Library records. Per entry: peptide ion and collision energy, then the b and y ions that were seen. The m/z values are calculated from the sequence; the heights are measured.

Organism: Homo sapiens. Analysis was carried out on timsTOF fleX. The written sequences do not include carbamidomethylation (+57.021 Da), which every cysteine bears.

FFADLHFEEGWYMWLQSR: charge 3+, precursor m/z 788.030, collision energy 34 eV
262.151 23 y2
295.144 4 b2
366.181 20 b3
390.210 18 y3
410.710 23 y6++
481.208 19 b4
492.242 28 y7++
503.294 100 y4
568.756 11 b9++
585.282 38 y8++
594.292 16 b5
597.267 18 b10++
689.373 65 y5
690.306 57 b11++
731.351 19 b6
771.838 65 b12++
820.413 52 y6
878.420 14 b7
884.899 18 y13++
930.398 37 b14++
941.441 20 y14++
983.477 54 y7
998.954 20 y15++
1007.462 20 b8
1034.473 42 y16++
1108.007 11 y17++
1136.505 14 b9
1169.556 3 y8
1193.526 18 b10
1226.578 18 y9
1355.620 6 y10
1379.605 14 b11
1542.669 17 b12

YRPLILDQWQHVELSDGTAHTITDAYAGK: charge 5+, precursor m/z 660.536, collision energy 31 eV
275.171 18 y3
320.172 13 b2
378.742 19 b6++
500.285 19 b8++
509.272 23 y5
530.309 19 b4
538.772 23 y10++
574.291 9 y11++
593.324 20 b9++
624.299 8 y6
624.815 15 y12++
643.393 100 b5
653.325 32 y13++
710.839 13 y14++
725.346 13 y7
725.883 12 b11++
754.355 28 y15++
756.477 38 b6
775.417 15 b12++
810.897 19 y16++
838.430 15 y8
839.939 9 b13++
871.504 18 b7
875.418 25 y17++
896.481 18 b14++
924.952 20 y18++
939.478 38 y9
993.482 23 y19++
999.562 16 b8
1076.537 5 y10
1076.545 10 b18++

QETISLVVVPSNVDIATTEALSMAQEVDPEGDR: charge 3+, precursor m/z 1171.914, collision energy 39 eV
347.167 36 y3
573.263 72 y5
672.356 24 b6
688.290 32 y6
759.349 28 y14++
771.425 26 b7
787.358 44 y7
870.493 47 b8
916.401 28 y8
960.436 64 y18++
969.562 100 b9
1044.459 22 y9
1115.496 57 y10
1153.646 28 b11
1273.090 50 y24++
1322.624 14 y25++
1333.569 25 y12
1372.158 24 y26++
1517.690 37 y14

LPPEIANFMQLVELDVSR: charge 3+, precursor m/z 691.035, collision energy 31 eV
476.246 60 y4
529.796 6 y9++
589.330 48 y5
621.361 14 b6
668.850 24 y11++
718.373 55 y6
735.404 48 b7
817.441 100 y7
882.453 44 y15++
882.472 14 b8
930.525 17 y8
930.980 55 y16++
1013.512 24 b9
1058.584 7 y9
1141.571 7 b10
1254.655 15 b11

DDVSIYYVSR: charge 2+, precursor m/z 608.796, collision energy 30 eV
262.151 46 y2
330.130 43 b3
361.219 28 y3
417.162 54 b4
524.283 22 y4
530.246 15 b5
687.346 67 y5
693.309 26 b6
800.430 63 y6
887.462 100 y7
986.531 33 y8

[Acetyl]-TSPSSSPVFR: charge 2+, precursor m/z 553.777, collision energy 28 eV
518.309 100 y4
605.341 25 y5
692.373 57 y6
779.405 46 y7
876.457 71 y8

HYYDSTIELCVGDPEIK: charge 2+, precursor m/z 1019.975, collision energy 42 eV
301.130 77 b2
464.193 50 b3
486.292 87 y4
579.220 100 b4
601.319 58 y5
658.341 77 y6
767.299 56 b6
880.384 49 b7
917.440 58 y8
1009.426 62 b8
1122.510 10 b9
1159.566 30 y10
1272.650 11 y11
1381.609 56 b11
1553.658 52 b13

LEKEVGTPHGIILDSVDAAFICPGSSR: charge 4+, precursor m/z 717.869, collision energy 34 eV
243.134 8 b2
252.132 10 y5++
262.151 8 y2
332.148 9 y6++
349.183 7 y3
371.229 14 b3
388.690 13 y7++
462.224 14 y8++
496.264 13 b9++
503.257 67 y5
581.317 10 b11++
599.340 13 b5
637.859 18 b12++
640.309 10 y12++
656.361 11 b6
663.288 100 y6
694.401 34 b13++
751.914 18 b14++
757.409 5 b7
776.372 58 y7
795.430 13 b15++
844.965 9 b16++
902.478 27 b17++
923.440 17 y8
937.997 29 b18++
939.475 10 y18++
973.515 36 b19++
994.477 23 y9
1047.049 28 b20++
1048.542 12 b10
1065.515 5 y10
1103.591 11 b21++
1180.542 8 y11
1183.607 18 b22++
1274.710 7 b12

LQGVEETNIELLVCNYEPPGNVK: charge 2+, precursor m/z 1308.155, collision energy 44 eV
514.298 74 y5
611.351 100 y6
656.325 46 b6
740.394 69 y7
984.500 78 b9
1226.626 69 b11
1502.767 29 y13

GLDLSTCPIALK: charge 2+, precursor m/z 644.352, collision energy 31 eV
286.140 50 b3
331.234 100 y3
399.224 41 b4
541.371 47 y5
802.449 23 y7
889.481 38 y8
1117.592 19 y10

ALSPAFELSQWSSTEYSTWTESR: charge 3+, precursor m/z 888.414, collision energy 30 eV
262.151 78 y2
272.160 73 b3
391.194 38 y3
440.250 59 b5
492.241 46 y4
579.757 79 y9++
587.319 58 b6
630.281 58 y10++
673.797 93 y11++
678.321 48 y5
716.361 58 b7
779.368 61 y6
829.445 41 b8
866.400 82 y7
874.382 100 y14++
974.440 57 y16++
1029.464 37 y8
1044.536 30 b10
1158.506 22 y9
1259.554 10 y10
1346.586 18 y11
1505.727 29 b14
1634.770 64 b15

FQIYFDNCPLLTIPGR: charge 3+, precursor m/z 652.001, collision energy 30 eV
276.134 39 b2
329.193 87 y3
433.777 81 y8++
442.277 46 y4
513.792 69 y9++
543.325 67 y5
552.282 47 b4
656.409 34 y6
699.350 87 b5
701.861 75 y12++
769.493 71 y7
814.377 100 b6
866.546 53 y8
928.420 66 b7
1088.451 40 b8
1140.619 25 y10
1298.587 35 b10